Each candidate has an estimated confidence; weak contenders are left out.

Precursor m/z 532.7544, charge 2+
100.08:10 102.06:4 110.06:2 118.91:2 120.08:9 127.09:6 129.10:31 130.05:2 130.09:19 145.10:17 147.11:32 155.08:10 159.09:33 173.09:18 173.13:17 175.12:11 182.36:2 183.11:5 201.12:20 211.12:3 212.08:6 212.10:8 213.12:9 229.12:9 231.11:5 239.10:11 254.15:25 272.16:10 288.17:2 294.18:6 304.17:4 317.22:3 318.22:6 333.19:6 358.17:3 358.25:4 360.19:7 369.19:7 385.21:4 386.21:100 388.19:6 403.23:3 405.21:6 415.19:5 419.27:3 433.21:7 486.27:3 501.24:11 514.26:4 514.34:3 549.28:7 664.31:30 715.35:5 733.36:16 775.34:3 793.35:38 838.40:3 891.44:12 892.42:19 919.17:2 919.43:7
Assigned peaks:
- imm. E, 102.06
- a2, 145.10
- b2-H2O, 155.08
- b2, 173.09
- int. TV-CO, 173.13
- y1, 175.12
- int. TV-H2O, 183.11
- int. TV, 201.12
- int. VE, 229.12
- b3-H2O, 254.15
- b3, 272.16
- y3-NH3, 369.19
- y3, 386.21
- y4, 501.24
- y5, 664.31
- y6-H2O, 775.34
- y6, 793.35
- y7, 892.42
Proposed peptide: ATVEYDPNR [0.99]
PTMs: none; Formula: C45H69N13O17; Monoisotopic mass: 1063.4934 Da; Matched intensity: 52%; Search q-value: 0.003; From protein: Large ribosomal subunit protein uL2 (rplB, P42919); Position in protein: 79-87; Organism: Bacillus subtilis; Peptide ends: one end was not made by the enzyme; Order taken from the database: A1-T2, P7-N8

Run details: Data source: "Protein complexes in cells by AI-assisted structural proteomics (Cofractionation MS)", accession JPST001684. Material from Bacillus subtilis subsp. subtilis str. 168 was analysed. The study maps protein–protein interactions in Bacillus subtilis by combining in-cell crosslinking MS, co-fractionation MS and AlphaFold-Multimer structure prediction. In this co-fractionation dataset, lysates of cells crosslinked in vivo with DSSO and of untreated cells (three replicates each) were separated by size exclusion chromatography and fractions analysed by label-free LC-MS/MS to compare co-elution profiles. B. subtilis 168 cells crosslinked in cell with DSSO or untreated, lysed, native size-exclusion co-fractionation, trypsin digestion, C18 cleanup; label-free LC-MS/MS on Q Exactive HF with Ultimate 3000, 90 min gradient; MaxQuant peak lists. Experimental condition: strain: 168. Cleaved with trypsin.